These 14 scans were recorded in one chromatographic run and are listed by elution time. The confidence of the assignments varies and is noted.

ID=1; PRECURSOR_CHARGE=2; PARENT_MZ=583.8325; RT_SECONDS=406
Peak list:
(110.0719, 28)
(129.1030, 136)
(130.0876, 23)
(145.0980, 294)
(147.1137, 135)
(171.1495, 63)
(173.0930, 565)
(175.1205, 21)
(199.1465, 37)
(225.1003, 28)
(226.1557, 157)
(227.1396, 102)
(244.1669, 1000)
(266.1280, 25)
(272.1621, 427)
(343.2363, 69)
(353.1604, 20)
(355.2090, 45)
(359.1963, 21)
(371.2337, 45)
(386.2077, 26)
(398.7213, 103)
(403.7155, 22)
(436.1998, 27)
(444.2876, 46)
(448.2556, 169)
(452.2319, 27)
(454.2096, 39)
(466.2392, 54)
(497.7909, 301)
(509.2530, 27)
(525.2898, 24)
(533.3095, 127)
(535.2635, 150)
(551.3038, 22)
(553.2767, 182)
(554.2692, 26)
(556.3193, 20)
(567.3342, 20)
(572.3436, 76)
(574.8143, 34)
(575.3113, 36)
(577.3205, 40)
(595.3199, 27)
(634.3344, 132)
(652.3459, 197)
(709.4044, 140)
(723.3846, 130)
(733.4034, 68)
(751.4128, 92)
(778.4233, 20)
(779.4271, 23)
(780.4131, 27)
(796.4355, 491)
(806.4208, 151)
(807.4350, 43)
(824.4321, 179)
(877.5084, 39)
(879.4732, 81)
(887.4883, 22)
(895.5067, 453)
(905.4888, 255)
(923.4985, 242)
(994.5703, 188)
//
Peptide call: TAVVSHQTVPK
Posterior probability: 0.99
Formula: C51H87N15O16 | Precursor error: +4.2 ppm | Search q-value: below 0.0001 | Source protein: Stage 0 sporulation protein A homolog (DEACI_0141, A0A8S0Y1J3)
Peak labels:
110.0719 → immonium H
129.1030 → y1-H2O
130.0876 → y1-NH3
145.0980 → a2
147.1137 → y1
171.1495 → int VV-CO
173.0930 → b2
199.1465 → int VV
225.1003 → int SH
226.1557 → y2-H2O
227.1396 → y2-NH3
244.1669 → y2
266.1280 → int HQ
272.1621 → b3
343.2363 → y3
353.1604 → int SHQ
355.2090 → y6++
371.2337 → b4
398.7213 → y7++
403.7155 → b8-H2O++
444.2876 → y4
448.2556 → y8++
454.2096 → int SHQT
497.7909 → y9++
533.3095 → y10++
572.3436 → y5
595.3199 → b6
709.4044 → y6
723.3846 → b7
778.4233 → y7-H2O
796.4355 → y7
806.4208 → b8-H2O
824.4321 → b8
895.5067 → y8
905.4888 → b9-H2O
923.4985 → b9
994.5703 → y9

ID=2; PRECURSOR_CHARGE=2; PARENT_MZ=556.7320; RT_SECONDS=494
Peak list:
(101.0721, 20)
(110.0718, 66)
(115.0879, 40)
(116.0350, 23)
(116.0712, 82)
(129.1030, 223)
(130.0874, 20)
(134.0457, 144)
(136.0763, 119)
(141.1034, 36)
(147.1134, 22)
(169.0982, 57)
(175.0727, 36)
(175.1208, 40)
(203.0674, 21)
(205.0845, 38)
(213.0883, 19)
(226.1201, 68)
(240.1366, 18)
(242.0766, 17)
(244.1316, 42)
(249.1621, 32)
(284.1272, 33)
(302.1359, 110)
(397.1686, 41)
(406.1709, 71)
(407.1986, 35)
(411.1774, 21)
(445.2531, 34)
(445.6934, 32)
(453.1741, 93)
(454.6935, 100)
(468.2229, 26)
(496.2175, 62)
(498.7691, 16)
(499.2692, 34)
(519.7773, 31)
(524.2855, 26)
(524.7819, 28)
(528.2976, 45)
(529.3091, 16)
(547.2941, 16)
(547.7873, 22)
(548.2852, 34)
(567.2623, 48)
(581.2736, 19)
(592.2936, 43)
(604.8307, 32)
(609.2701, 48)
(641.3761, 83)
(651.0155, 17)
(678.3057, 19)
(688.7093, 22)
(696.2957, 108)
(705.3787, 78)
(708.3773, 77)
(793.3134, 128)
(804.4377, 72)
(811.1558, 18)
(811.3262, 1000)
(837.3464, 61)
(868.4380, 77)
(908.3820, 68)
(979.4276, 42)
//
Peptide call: DSGVHAEDPAD
Posterior probability: 0.99
Formula: C44H65N13O21 | Precursor error: +6.9 ppm | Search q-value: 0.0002 | Source protein: Putative regulatory protein DEACI_0134 (DEACI_0134, A0A8S0WQS7)
Peak labels:
110.0718 → immonium H
116.0350 → y1-H2O
134.0457 → y1
141.1034 → int PA-CO
169.0982 → int PA
175.0727 → a2
203.0674 → b2
205.0845 → y2
213.0883 → int DP
242.0766 → b3-H2O
284.1272 → b6++
302.1359 → y3
397.1686 → b8-H2O++
406.1709 → b8++
445.6934 → b9-H2O++
453.1741 → int HAED
454.6935 → b9++
468.2229 → a5
496.2175 → b5
567.2623 → b6
696.2957 → b7
793.3134 → b8-H2O
811.3262 → b8
908.3820 → b9
979.4276 → b10
Apparently also in the isolation window: DKYLM[Oxidation]AQAR, 2+, precursor 556.28. Ions: y1 175.1208, b2 244.1316, y4 445.2531, y5 592.2936, y6 705.3787, y7 868.4380

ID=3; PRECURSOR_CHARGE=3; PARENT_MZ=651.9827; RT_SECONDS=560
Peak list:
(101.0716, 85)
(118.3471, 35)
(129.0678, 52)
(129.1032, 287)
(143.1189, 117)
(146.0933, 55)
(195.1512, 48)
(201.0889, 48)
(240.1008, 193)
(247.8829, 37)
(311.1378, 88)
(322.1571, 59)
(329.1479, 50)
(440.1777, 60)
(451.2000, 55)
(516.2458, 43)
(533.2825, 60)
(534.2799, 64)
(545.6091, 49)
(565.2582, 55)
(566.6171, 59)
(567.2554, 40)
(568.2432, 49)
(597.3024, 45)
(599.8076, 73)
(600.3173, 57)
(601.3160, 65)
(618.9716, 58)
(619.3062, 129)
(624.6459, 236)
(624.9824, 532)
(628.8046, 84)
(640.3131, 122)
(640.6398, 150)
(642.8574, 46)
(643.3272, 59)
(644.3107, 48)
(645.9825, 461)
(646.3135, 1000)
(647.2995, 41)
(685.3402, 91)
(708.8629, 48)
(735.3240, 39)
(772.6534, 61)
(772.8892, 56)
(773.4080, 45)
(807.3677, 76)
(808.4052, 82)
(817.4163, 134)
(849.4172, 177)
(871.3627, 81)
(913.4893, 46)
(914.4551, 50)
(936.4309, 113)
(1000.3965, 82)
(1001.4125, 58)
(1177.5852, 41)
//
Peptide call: QQAEQIKKEYQEEM[Oxidation]R
Posterior probability: 0.90
Formula: C81H132N24O30S | Precursor error: +0.0 ppm | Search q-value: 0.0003 | Source protein: ATP synthase subunit b (atpF, A0A8S0X330)
Peak labels:
101.0716 → a1
201.0889 → int AE
240.1008 → b2-NH3
311.1378 → b3-NH3
322.1571 → y2
329.1479 → int QAE
440.1777 → b4-NH3
451.2000 → y3
516.2458 → y4-CH4SO
566.6171 → y13+++
567.2554 → b5-H2O
568.2432 → b5-NH3
628.8046 → y9++
645.9825 → precursor-H2O+++
646.3135 → precursor-NH3+++
685.3402 → y10++
807.3677 → y6-CH4SO
817.4163 → y13-CH4SO++
849.4172 → y13++
871.3627 → y6
1000.3965 → y7

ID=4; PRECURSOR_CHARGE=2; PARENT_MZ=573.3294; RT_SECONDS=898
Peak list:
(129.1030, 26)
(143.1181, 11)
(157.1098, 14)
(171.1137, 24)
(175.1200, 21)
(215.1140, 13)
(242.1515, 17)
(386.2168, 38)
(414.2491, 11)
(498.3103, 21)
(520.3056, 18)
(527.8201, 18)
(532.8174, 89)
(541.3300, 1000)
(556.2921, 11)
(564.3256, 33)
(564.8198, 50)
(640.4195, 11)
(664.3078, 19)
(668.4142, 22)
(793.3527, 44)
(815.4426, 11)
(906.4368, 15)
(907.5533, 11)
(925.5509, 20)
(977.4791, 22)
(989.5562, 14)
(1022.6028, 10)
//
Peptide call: RLVGLEM[Oxidation]VGR
Posterior probability: 0.90
Formula: C48H88N16O14S | Precursor error: +4.9 ppm | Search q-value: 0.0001 | Source protein: Aminomethyltransferase (gcvT, A0A8S0WQU4)
Peak labels:
157.1098 → y1-H2O
175.1200 → y1
215.1140 → y2-NH3
414.2491 → y4-CH4SO
541.3300 → precursor-CH4SO++
564.3256 → precursor-H2O++
564.8198 → precursor-NH3++
668.4142 → b6
815.4426 → b7
925.5509 → y9-CH4SO
989.5562 → y9
Apparently also in the isolation window: VAAIEYDPNR, 2+, precursor 574.29. Ions: b2 171.1137, b3 242.1515, y3 386.2168, y5 664.3078, y6 793.3527, y7 906.4368

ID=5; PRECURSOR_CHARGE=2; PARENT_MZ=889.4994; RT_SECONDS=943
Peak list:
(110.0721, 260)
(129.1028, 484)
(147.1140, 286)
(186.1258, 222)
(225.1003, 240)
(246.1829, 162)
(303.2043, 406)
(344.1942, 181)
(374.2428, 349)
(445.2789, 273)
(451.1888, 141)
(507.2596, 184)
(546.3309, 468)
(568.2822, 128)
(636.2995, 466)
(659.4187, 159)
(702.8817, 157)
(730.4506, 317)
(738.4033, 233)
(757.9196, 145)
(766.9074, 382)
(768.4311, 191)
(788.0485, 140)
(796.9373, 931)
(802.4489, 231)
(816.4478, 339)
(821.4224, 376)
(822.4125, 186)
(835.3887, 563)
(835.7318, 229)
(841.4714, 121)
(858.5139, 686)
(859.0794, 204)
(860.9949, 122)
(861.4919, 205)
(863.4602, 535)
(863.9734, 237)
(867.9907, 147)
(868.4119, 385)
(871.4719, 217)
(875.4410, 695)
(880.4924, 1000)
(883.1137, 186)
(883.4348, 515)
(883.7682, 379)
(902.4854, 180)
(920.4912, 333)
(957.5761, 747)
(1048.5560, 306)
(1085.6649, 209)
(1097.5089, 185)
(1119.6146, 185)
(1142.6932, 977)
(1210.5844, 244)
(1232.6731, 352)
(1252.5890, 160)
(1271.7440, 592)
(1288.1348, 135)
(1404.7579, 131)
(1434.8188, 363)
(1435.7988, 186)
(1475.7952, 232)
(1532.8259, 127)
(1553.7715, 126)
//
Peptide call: GKGTYEGKVQALTAAGVK
Posterior probability: 0.99
Formula: C78H132N22O25 | Precursor error: +6.1 ppm | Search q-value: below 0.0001 | Source protein: Succinate--CoA ligase [ADP-forming] subunit alpha (sucD, A0A8S0VX09)
Peak labels:
129.1028 → y1-H2O
147.1140 → y1
186.1258 → b2
246.1829 → y2
303.2043 → y3
344.1942 → b4
374.2428 → y4
445.2789 → y5
451.1888 → int GTYE
507.2596 → b5
546.3309 → y6
636.2995 → b6
659.4187 → y7
702.8817 → b14++
730.4506 → y8
738.4033 → b15++
757.9196 → b16-H2O++
766.9074 → b16++
768.4311 → y15++
796.9373 → y16++
816.4478 → b17++
821.4224 → b8
841.4714 → y9-NH3
858.5139 → y9
860.9949 → y17++
861.4919 → y17++ isotope
880.4924 → precursor-H2O++
902.4854 → b9-H2O
920.4912 → b9
957.5761 → y10
1048.5560 → b10
1085.6649 → y11
1142.6932 → y12
1232.6731 → b12
1271.7440 → y13
1404.7579 → b14
1434.8188 → y14
1475.7952 → b15
1532.8259 → b16

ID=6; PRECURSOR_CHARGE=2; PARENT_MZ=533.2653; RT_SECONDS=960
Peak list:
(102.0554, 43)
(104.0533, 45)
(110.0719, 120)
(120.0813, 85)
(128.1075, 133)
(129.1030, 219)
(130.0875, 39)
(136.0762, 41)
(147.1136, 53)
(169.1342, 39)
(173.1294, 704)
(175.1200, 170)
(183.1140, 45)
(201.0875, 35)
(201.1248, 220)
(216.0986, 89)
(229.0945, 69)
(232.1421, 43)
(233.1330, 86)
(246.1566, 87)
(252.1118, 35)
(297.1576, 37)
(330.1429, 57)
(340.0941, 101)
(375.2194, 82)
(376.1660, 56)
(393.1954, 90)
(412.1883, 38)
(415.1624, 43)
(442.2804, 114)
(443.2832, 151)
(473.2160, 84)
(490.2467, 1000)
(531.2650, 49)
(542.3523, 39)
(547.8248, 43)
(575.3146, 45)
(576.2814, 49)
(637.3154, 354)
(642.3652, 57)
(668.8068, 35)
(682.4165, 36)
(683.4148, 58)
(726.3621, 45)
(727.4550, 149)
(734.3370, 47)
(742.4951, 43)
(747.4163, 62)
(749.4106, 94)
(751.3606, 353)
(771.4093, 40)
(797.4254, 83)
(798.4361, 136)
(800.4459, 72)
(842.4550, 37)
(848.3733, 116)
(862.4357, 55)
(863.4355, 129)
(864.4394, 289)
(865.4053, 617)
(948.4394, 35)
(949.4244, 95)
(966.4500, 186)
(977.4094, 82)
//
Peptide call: VTNNFPSMR
Posterior probability: 0.99
Formula: C45H72N14O14S | Precursor error: +8.2 ppm | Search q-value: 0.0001
Peak labels:
104.0533 → immonium M
120.0813 → immonium F
173.1294 → a2
175.1200 → y1
183.1140 → b2-H2O
201.1248 → b2
216.0986 → int TN
229.0945 → int NN
297.1576 → b3-H2O
330.1429 → int TNN
376.1660 → y3-NH3
393.1954 → y3
412.1883 → b4-NH3
473.2160 → y4-NH3
490.2467 → y4
576.2814 → b5
637.3154 → y5
734.3370 → y6-NH3
751.3606 → y6
848.3733 → y7-NH3
865.4053 → y7
948.4394 → y8-H2O
949.4244 → y8-NH3
966.4500 → y8

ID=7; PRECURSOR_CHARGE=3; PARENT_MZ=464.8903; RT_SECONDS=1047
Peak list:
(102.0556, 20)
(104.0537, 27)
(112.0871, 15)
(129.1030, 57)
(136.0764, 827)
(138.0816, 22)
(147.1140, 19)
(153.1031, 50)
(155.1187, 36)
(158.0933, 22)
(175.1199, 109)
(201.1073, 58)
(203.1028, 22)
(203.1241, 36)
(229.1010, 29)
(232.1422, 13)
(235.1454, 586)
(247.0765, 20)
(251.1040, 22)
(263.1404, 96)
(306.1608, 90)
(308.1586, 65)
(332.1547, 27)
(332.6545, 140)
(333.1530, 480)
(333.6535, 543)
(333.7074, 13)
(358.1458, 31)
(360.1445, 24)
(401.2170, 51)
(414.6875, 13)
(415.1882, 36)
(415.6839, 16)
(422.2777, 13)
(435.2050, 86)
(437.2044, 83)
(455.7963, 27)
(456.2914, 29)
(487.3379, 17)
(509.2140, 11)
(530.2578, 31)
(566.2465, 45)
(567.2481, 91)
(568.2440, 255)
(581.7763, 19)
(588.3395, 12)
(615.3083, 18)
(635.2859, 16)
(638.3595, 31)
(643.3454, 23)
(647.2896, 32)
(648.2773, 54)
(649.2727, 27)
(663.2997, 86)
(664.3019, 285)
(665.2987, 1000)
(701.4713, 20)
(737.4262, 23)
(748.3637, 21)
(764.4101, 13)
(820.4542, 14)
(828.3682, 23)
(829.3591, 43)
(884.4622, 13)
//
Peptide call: VMDYM[Oxidation]VSEFKK
Posterior probability: 0.99
Formula: C62H97N13O19S2 | Precursor error: +1.8 ppm | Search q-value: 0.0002 | Source protein: Chaperone protein DnaK (dnaK, A0A8S0WDN3)
Peak labels:
102.0556 → immonium E
104.0537 → immonium M
129.1030 → y1-H2O
136.0764 → immonium Y
147.1140 → y1
203.1241 → a2
422.2777 → y3
509.2140 → b4
581.7763 → y9++
638.3595 → y5
647.2896 → y10++
737.4262 → y6
884.4622 → y7
Apparently also in the isolation window: KNGDYGLLEPER, 3+, precursor 464.24. Ions: y1 175.1199, y3 401.2170, y4 530.2578, b6 635.2859, y5 643.3454, b7 748.3637

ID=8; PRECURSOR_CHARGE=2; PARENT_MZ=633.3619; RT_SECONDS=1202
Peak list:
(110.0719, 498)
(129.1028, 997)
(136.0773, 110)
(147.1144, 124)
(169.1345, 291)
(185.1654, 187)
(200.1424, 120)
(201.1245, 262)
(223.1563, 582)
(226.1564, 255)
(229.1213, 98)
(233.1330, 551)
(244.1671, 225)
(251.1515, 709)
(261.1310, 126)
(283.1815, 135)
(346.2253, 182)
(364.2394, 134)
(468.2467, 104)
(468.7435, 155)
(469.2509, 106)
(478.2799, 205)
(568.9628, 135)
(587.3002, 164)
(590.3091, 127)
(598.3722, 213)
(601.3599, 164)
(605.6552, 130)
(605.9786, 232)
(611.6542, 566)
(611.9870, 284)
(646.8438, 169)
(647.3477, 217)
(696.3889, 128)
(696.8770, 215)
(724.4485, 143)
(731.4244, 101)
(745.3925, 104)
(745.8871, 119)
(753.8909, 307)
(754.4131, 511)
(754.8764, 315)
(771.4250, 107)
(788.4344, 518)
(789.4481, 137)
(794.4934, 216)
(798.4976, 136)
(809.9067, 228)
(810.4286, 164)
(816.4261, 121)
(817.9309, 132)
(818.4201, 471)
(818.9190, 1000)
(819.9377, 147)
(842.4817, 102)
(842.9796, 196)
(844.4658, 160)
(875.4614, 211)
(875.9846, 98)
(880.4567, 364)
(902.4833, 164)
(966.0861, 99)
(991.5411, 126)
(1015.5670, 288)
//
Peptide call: HLLNPGKIM[Oxidation]NL
Posterior probability: 0.90
Formula: C56H96N16O15S | Precursor error: +10.3 ppm | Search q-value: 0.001 | Source protein: CO dehydrogenase flavoprotein-like, FAD-binding, subdomain 2 (DEACI_0105, A0A8S0WDR4)
Peak labels:
110.0719 → immonium H
223.1563 → a2
229.1213 → y2-NH3
251.1515 → b2
346.2253 → b3-H2O
364.2394 → b3
478.2799 → b4
601.3599 → precursor-CH4SO++
788.4344 → y7
902.4833 → y8
1015.5670 → y9

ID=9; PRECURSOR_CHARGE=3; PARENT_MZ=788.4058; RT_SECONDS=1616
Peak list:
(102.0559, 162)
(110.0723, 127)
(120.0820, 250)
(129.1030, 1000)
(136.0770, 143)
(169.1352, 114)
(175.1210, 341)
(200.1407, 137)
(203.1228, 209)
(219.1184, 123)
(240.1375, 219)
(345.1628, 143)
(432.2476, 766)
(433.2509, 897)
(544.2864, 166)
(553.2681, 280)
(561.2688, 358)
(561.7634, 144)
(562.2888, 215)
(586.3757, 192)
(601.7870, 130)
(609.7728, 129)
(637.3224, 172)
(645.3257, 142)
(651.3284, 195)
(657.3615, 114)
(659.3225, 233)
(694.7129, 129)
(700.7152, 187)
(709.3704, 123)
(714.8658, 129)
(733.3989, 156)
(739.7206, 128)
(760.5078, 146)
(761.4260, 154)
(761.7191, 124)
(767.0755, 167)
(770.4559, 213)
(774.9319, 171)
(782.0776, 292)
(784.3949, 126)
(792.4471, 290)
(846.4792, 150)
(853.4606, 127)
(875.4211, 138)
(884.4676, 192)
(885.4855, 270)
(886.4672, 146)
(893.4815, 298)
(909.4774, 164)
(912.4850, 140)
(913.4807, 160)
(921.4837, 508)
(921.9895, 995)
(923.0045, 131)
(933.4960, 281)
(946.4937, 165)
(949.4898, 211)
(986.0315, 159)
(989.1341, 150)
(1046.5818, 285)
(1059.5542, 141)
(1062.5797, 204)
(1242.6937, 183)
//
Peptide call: MVNIAMHGHNPVLSEM[Oxidation]VVAAAR
Posterior probability: 0.65
Other possibilities: MVNIAM[Oxidation]HGHNPVLSEMVVAAAR (confidence 0.25)
Positional isomers that this scan does not fully resolve.
Source protein: Carbon monoxide dehydrogenase (DEACI_1305, A0A8S0WZ83)
Peak labels (first sequence):
102.0559 → immonium E
110.0723 → immonium H
175.1210 → y1
203.1228 → a2
345.1628 → b3
553.2681 → b10++
586.3757 → y6
601.7870 → b11++
651.3284 → b12++
733.3989 → y7
767.0755 → precursor-CH4SO+++
885.4855 → y9-CH4SO
949.4898 → y9
1062.5797 → y10

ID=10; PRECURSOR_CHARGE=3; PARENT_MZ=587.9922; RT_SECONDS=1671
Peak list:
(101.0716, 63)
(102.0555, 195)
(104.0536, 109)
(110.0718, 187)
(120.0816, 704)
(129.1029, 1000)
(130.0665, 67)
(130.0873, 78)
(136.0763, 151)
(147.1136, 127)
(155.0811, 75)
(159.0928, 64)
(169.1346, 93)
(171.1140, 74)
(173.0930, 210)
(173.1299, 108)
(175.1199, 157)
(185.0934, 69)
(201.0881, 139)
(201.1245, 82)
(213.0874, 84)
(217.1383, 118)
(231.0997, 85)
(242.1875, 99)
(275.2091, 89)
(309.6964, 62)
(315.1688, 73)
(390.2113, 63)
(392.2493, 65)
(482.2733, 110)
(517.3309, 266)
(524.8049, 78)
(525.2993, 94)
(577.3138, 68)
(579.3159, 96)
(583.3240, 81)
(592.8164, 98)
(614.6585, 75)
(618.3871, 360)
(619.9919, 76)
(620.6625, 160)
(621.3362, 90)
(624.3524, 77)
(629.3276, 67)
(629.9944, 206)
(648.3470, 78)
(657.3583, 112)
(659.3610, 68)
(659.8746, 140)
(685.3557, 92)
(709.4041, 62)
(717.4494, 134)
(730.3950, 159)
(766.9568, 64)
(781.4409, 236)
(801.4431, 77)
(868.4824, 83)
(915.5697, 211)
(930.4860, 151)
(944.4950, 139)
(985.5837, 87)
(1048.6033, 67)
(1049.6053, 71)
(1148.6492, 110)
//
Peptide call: AEGSVAVYEQALRQIK
Posterior probability: 0.90
Formula: C77H128N22O25 | Precursor error: +7.2 ppm | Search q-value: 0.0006 | Source protein: Uncharacterized protein (DEACI_0150, A0A8S0WKQ0)
Peak labels:
101.0716 → immonium Q
102.0555 → immonium E
129.1029 → y1-H2O
130.0873 → y1-NH3
136.0763 → immonium Y
147.1136 → y1
173.0930 → a2
201.0881 → b2
242.1875 → y2-H2O
659.8746 → y11++
781.4409 → y14++
985.5837 → y8
1148.6492 → y9

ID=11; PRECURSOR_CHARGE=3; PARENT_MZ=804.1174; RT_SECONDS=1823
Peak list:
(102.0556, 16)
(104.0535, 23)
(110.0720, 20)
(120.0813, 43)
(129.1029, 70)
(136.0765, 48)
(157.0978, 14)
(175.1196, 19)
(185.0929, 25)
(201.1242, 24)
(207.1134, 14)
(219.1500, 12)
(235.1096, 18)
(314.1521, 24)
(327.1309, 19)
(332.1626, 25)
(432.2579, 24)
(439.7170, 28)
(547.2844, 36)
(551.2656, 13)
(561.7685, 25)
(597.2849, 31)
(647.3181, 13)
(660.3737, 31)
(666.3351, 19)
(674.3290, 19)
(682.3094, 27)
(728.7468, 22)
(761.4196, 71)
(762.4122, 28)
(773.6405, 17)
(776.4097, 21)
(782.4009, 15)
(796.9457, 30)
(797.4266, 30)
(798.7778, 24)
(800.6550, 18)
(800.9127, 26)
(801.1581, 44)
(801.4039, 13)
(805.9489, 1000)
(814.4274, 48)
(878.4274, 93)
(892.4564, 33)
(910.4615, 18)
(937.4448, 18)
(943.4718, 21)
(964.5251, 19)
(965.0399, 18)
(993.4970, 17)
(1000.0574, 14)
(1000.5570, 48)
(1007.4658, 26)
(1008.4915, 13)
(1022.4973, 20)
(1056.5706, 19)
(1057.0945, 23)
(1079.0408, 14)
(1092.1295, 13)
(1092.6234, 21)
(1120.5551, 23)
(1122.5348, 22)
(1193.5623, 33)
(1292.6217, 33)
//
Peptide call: EVALATSKRPELVEADIIVSGGR
Posterior probability: 0.35
Peak labels:
102.0556 → a1
175.1196 → y1
201.1242 → a2
762.4122 → b14++
796.9457 → y15-H2O++
797.4266 → y15-NH3++
805.9489 → y15++

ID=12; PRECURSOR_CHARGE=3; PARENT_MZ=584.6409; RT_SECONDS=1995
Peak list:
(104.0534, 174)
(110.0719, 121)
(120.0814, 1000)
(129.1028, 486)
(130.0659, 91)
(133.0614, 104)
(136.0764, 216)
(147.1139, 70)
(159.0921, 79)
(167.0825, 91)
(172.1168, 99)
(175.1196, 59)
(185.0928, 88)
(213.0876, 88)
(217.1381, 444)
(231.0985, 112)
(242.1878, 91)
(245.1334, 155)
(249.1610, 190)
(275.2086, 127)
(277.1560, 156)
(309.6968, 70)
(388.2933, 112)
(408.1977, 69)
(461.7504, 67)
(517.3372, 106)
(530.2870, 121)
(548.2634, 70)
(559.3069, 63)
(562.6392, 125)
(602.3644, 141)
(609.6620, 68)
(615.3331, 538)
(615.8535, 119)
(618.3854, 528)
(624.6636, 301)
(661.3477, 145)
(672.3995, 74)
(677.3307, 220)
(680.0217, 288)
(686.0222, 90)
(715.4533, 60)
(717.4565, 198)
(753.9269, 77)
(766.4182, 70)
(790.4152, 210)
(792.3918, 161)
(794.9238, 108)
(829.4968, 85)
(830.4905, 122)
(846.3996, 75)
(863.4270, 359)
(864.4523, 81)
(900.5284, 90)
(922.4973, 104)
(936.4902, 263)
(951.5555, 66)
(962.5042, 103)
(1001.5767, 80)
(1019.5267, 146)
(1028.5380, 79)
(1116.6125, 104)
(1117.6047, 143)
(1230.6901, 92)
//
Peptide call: GFKSEQIVAMLRQMN
Posterior probability: 0.99
Formula: C75H126N22O22S2 | Precursor error: +8.6 ppm | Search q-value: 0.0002 | Source protein: Dihydroprymidine dehydrogenase domain II, 4Fe-4S cluster (DEACI_4127, A0A8S0WRH5)
Peak labels:
104.0534 → immonium M
120.0814 → immonium F
133.0614 → y1
548.2634 → y4
661.3477 → y5
677.3307 → b6
790.4152 → b7
792.3918 → y6
846.3996 → y7-NH3
863.4270 → y7
962.5042 → y8
Apparently also in the isolation window: MLYLLDTANLADIKR, 3+, precursor 583.99. Ions: y1 175.1196, b2 245.1334, b3 408.1977, y5 602.3644, y6 715.4533, y7 829.4968, y8 900.5284, y9 1001.5767, y10 1116.6125

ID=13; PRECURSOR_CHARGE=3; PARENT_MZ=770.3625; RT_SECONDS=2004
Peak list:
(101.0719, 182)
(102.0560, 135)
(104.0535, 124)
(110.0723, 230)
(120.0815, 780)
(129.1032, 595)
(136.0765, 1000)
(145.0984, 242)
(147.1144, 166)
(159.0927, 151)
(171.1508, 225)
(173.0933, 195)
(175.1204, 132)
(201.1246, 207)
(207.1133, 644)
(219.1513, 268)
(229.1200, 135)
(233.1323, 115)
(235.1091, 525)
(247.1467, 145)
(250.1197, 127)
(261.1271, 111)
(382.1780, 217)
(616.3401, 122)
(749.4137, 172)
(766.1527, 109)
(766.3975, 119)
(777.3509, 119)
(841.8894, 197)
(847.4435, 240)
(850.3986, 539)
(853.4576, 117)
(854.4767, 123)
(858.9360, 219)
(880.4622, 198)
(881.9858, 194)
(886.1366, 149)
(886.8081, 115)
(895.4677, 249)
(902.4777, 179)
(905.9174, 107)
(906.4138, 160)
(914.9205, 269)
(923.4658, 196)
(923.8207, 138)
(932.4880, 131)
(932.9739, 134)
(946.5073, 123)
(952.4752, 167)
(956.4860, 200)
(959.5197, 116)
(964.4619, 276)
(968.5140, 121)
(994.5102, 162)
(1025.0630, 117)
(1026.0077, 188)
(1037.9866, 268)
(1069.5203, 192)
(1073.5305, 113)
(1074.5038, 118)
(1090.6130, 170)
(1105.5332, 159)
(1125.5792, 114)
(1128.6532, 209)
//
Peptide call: YAFVEPMFRDYLAKDSNNE
Posterior probability: 0.90
Formula: C104H149N25O33S | Precursor error: +8.1 ppm | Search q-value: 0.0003 | Source protein: ATPase (DEACI_0020, A0A8S0W1J7)
Peak labels:
102.0560 → immonium E
104.0535 → immonium M
120.0815 → immonium F
136.0765 → immonium Y
207.1133 → a2
235.1091 → b2
382.1780 → b3
777.3509 → y7
841.8894 → y14-NH3++
850.3986 → y14++
905.9174 → y15-H2O++
906.4138 → y15-NH3++
914.9205 → y15++
964.4619 → y16++
1037.9866 → y17++

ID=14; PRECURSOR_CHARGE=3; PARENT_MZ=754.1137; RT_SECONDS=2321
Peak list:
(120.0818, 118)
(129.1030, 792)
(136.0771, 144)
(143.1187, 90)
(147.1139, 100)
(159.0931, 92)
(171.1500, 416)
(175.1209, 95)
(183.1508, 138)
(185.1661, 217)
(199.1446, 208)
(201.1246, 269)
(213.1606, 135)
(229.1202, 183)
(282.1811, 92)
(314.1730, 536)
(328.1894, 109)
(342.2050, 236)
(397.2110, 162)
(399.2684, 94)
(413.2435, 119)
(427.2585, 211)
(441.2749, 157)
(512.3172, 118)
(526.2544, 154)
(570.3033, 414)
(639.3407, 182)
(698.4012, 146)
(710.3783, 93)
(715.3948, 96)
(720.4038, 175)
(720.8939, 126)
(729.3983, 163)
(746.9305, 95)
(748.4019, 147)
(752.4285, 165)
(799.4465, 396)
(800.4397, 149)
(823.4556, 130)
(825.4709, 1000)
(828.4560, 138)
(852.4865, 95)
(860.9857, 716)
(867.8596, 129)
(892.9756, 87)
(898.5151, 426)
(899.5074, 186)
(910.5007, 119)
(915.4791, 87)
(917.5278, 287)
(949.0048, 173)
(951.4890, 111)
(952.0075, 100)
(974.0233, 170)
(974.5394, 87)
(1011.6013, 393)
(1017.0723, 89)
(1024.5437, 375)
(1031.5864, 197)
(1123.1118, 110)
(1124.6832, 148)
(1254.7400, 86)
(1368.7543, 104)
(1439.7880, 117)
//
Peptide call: VVDLLAPLADEIIVTKPNSPR
Posterior probability: 0.90
Formula: C102H174N26O31 | Precursor error: +15.7 ppm | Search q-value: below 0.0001 | Source protein: tetrahydrofolate synthase (DEACI_0067, A0A8S0Y1E5)
Peak labels:
171.1500 → a2
175.1209 → y1
185.1661 → int IV-CO
199.1446 → b2
201.1246 → int VT
213.1606 → int IV
229.1202 → int DL
282.1811 → int LAP
314.1730 → b3
328.1894 → int VDL
342.2050 → int DLL
397.2110 → int PLAD
413.2435 → int DLLA
427.2585 → b4
441.2749 → int VDLL
526.2544 → int PLADE
570.3033 → y5
639.3407 → int PLADEI
698.4012 → y6
720.4038 → y13++
799.4465 → y7
825.4709 → y15++
860.9857 → y16++
898.5151 → y8
917.5278 → y17++
1011.6013 → y9
1031.5864 → y19++
1124.6832 → y10
1368.7543 → y12
1439.7880 → y13

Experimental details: Taxon: Acididesulfobacillus acetoxydans. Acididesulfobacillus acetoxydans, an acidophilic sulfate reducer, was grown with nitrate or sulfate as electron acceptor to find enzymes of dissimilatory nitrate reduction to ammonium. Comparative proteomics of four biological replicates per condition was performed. Protease for the digest: trypsin. The instrument was Orbitrap Exploris 480, and the fragmentation method was HCD.